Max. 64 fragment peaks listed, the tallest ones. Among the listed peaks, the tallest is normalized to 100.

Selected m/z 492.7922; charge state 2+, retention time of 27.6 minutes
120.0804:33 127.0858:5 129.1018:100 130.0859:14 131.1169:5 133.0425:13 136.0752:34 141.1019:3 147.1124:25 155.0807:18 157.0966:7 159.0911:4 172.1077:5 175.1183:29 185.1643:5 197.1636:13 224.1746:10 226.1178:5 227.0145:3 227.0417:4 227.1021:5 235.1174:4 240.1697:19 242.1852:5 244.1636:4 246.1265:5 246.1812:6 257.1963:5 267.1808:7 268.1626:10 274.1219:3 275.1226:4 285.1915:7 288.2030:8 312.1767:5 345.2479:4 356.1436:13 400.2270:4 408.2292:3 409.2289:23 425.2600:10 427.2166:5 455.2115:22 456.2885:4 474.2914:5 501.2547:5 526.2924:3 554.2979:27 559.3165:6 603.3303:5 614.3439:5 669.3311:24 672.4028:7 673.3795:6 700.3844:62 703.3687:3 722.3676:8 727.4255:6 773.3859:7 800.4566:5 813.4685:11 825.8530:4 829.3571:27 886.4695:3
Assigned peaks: y1-H2O = 129.1018; y1-NH3 = 130.0859; y1 = 147.1124; b1 = 172.1077; y2 = 246.1812; a2 = 257.1963; b2-H2O = 267.1808; b2-NH3 = 268.1626; b2 = 285.1915; y3 = 345.2479; int. PEE = 356.1436; int. PEEV = 455.2115; y4 = 474.2914; y5 = 603.3303; y6 = 700.3844; b6-NH3 = 722.3676; y7 = 813.4685
Best hit: [Carbamyl]-KLPEEVVK (good)
PTMs: carbamylation on the N-terminus; Molecular formula: C44H77N11O14; Calculated monoisotopic mass: 983.5651 Da; Explained intensity: 41%; Bond coverage: 7 of 7; Protein match: U5 small nuclear ribonucleoprotein 200 kDa helicase (SNRNP200, O75643); Measured neutral mass: 983.570 Da

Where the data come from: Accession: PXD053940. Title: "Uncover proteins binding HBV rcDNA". The material is from Homo sapiens. The peptides result from digestion with trypsin. The measurements used Orbitrap Exploris 480 as the mass spectrometer and HCD for fragmentation.